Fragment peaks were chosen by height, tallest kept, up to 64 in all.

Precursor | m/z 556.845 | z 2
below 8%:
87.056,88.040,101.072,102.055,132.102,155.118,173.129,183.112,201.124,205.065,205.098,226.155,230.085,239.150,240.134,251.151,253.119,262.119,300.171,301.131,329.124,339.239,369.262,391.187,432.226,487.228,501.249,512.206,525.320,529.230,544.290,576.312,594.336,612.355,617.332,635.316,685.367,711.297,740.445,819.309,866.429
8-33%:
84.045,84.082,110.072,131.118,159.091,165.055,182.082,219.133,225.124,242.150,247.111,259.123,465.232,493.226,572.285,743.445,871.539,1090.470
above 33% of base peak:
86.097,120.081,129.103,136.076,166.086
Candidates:
- LQKPKIWSL (high)
Mods: none
Elemental formula: C54H89N13O12
Calculated mass: 1111.6754 Da
Bonds covered: 4 of 8
From protein: Iroquois-class homeodomain protein IRX-3 (IRX3, P78415)
Residues: 344-352
Precursor neutral mass: 1111.675 Da
Stretches of unproven order: L1-Q2, P4-W7
Fragment annotation: 132.102 -> y1; 219.133 -> y2; 743.445 -> y6; 871.539 -> y7; 242.150 -> b2; 201.124 -> y2-H2O; 225.124 -> b2-NH3; 339.239 -> internal PKI; 525.320 -> internal PKIW; 84.045 -> imm Q-NH3; 84.082 -> imm K-NH3; 86.097 -> imm L/I; 101.072 -> imm Q; 159.091 -> imm W

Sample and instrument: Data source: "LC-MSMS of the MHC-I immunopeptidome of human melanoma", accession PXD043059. Sample organism: Homo sapiens. Conditions of this sample: extract: MHC class I immunoprecipitated peptides. Prep note: protease digestion skipped. Which instrument? orbitrap.